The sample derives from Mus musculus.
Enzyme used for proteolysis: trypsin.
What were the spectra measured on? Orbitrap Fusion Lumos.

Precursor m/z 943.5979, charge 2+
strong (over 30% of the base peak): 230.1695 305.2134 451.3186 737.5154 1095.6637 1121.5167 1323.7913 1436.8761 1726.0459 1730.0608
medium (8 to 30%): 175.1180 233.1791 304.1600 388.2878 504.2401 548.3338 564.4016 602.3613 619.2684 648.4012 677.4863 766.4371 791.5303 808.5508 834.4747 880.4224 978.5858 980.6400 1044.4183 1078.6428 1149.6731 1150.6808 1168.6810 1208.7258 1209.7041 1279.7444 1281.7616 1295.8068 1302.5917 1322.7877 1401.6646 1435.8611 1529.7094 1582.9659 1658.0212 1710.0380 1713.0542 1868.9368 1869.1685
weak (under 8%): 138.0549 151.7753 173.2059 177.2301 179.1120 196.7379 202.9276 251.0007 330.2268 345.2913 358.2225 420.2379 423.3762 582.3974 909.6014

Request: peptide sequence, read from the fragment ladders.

Precursor: m/z 943.5979; charge: 2+; neutral mass: 1885.181 Da.

In the y series, reading runs from the C-terminus and begins at water plus a proton (19.018):
y1 451.3186: +432.3008 = K(+304.21)
y2 564.4016: +113.0830 = L/I
y3 677.4863: +113.0847 = L/I
y4 791.5303: +114.0440 = N
y(n) 1078.6428: +287.1125 = maybe T + W; order not shown
y(n) 1149.6731: +71.0303 = A
From the end of the y ladder to the whole peptide (MH+): 736.52 = K(+304.21) with the terminal +304.21

b fragments, read from the N-terminus, starting with one proton (1.007):
b1 737.5154: +736.5081 = K(+304.21) with the terminal +304.21
b2 808.5508: +71.0354 = A
b3 909.6014: +101.0506 = T
b4 980.6400: +71.0386 = A
b5 1095.6637: +115.0237 = D
b6 1209.7041: +114.0404 = N
b7 1322.7877: +113.0836 = L/I
b8 1435.8611: +113.0734 = L/I
Delta mass, final b ion to full peptide (MH+ minus water): 432.32 = K(+304.21)

So the match is [+304.2071]-K[+304.2071]ATADNLIK[+304.2071], and its mass works out to 1885.182 Da. Note that the steps do not separate L from I.

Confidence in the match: secure
Fragment annotation: 305.21 is whole tag; 451.32 is y1; 548.33 is b5^2+; 564.40 is y2; 677.49 is y3; 737.52 is b1; 791.53 is y4; 808.55 is b2; 909.60 is b3; 980.64 is b4; 1078.64 is y7; 1095.66 is b5; 1149.67 is y8; 1209.70 is b6; 1322.79 is b7; 1323.79 is b7 isotope; 1435.86 is b8